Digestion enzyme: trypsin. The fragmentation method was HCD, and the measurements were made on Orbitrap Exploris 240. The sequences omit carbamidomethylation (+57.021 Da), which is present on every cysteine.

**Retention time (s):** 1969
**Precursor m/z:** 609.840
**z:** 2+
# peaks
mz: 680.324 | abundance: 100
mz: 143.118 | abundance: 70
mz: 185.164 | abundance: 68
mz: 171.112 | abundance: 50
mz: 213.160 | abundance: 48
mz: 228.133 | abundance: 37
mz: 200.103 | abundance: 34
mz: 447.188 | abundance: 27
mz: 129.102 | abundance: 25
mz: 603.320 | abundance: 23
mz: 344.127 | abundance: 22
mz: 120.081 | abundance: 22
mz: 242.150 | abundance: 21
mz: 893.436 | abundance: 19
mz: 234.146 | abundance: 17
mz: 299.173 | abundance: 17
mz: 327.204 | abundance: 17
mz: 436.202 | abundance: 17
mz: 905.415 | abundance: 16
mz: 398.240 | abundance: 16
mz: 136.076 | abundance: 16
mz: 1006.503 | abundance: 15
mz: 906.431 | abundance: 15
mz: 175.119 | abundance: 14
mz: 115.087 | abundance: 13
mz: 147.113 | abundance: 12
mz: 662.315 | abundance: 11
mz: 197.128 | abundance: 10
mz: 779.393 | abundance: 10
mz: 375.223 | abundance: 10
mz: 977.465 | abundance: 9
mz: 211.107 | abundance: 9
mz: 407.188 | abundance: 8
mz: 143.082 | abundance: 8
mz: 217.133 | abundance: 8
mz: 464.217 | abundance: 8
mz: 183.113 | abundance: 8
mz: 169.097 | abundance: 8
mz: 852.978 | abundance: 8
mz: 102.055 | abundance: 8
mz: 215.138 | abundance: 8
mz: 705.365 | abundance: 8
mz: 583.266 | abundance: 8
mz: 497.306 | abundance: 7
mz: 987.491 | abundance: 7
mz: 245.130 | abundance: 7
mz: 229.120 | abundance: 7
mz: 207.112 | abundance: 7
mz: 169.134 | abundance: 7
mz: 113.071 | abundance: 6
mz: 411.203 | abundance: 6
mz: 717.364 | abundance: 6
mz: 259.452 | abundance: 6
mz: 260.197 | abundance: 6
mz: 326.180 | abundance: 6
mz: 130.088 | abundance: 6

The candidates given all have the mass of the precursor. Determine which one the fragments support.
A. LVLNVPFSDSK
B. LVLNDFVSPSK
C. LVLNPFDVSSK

A. Matching b and y ions: 8 for A, 6 for B and 6 for C.

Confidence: high
Peaks accounted for:
mz,ion
120.081,imm. F
129.102,y1-H2O
130.088,y1-NH3
147.113,y1
185.164,a2
213.160,b2
234.146,y2
327.204,VLN internal
436.202,y4
447.188,PFSD internal
583.266,y5
662.315,y6-H2O
680.324,y6
779.393,y7
893.436,y8
Likely also present: AVAAGMNPMDLK/2 at m/z 609.30, with b2 171.112, b3 242.150, y2 260.197, y3 375.223, y5 603.320, y6 717.364, y8 905.415